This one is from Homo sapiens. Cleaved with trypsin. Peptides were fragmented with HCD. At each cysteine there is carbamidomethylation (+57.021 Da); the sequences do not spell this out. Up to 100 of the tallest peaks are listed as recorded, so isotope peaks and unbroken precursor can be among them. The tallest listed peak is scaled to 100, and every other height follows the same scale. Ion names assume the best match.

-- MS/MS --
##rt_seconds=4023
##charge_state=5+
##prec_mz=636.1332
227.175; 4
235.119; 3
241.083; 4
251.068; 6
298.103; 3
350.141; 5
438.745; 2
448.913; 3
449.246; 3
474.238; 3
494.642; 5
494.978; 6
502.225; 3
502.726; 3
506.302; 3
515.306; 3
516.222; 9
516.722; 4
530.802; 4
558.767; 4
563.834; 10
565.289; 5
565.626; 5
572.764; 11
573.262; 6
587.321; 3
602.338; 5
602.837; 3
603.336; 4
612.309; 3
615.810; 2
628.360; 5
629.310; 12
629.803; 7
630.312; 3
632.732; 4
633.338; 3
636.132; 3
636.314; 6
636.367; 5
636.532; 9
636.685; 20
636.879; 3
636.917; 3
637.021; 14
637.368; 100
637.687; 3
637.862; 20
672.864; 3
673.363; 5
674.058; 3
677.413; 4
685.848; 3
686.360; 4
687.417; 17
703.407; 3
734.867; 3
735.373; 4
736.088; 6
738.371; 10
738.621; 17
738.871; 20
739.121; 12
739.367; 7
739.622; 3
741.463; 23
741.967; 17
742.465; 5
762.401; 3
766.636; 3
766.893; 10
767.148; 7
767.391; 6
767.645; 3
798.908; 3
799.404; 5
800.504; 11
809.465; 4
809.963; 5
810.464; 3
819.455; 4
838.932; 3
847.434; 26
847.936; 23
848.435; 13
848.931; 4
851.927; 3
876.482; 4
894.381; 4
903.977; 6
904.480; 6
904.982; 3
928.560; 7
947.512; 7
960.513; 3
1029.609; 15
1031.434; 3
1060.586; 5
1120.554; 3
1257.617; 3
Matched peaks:
819.455	y8
947.512	y9
1060.586	y10
530.802	y10^2+
672.864	y12^2+
448.913	y12^3+
798.908	y14^2+
847.434	y15^2+
565.289	y15^3+
903.977	y16^2+
686.360	y18^3+
227.175	b2
960.513	b8
1120.554	b9
1257.617	b10
629.310	b10^2+
685.848	b11^2+
838.932	y15-17^2+
632.732	precursor-17^5+
636.132	precursor^5+
449.246	y12^3+ iso1
565.626	y15^3+ iso1
799.404	y14^2+ iso1
847.936	y15^2+ iso1
848.435	y15^2+ iso2
848.931	y15^2+ iso3
904.480	y16^2+ iso1
904.982	y16^2+ iso2
Call: ILTEFREACHIIPHDFHLQAMVRSAGK, very strong, 99%
Mods: only the fixed ones | Formula: C141H222N42O38S2 | Mass error: +3.9 ppm | Explained intensity: 23% | From protein: Chromodomain-helicase-DNA-binding protein 8 (CHD8, Q9HCK8) | Position in protein: 1108-1134 | Species: Homo sapiens | Stretches of unproven order: T3-A8, H14-D15, F16-H17, A20-K27